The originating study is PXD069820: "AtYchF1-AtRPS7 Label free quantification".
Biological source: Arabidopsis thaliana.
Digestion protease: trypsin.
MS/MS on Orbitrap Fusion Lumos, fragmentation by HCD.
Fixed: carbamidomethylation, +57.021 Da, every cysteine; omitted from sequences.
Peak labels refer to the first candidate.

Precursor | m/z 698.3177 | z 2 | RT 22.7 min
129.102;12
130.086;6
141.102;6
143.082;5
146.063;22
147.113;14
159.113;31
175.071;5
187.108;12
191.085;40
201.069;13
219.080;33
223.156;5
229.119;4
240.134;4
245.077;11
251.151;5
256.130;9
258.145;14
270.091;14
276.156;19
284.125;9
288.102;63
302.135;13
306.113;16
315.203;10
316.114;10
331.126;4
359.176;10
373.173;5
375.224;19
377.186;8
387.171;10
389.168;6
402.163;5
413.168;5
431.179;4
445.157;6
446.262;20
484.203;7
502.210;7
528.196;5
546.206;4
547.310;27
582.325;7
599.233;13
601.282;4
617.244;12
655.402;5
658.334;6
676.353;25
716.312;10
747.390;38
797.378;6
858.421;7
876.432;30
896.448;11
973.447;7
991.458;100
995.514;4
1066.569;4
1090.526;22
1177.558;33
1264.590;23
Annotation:
147.11 → y1
276.16 → y2
375.22 → y3
446.26 → y4
547.31 → y5
676.35 → y6
747.39 → y7
876.43 → y8
991.46 → y9
1090.53 → y10
1177.56 → y11
1264.59 → y12
219.08 → b2
306.11 → b3
129.10 → y1-H2O
130.09 → y1-NH3
258.15 → y2-H2O
858.42 → y8-H2O
973.45 → y9-H2O
201.07 → b2-H2O
288.10 → b3-H2O
387.17 → b4-H2O
191.09 → a2
159.11 → int. SV-CO
175.07 → int. SS
187.11 → int. SV
229.12 → int. VE
245.08 → int. DE
284.13 → int. SVD-H2O
302.14 → int. SVD
316.11 → int. DEA
373.17 → int. AETA
389.17 → int. SSVD
431.18 → int. SVDE
445.16 → int. DEAE
Shortlist:
* MSSVDEAETAVEK (confidence 99%)
PTMs: none
Formula: C56H94N14O25S
Precursor error: -1.9 ppm
Matched intensity: 76%
Backbone bonds with an ion: 12 of 12
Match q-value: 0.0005
Specificity: one end was not made by the enzyme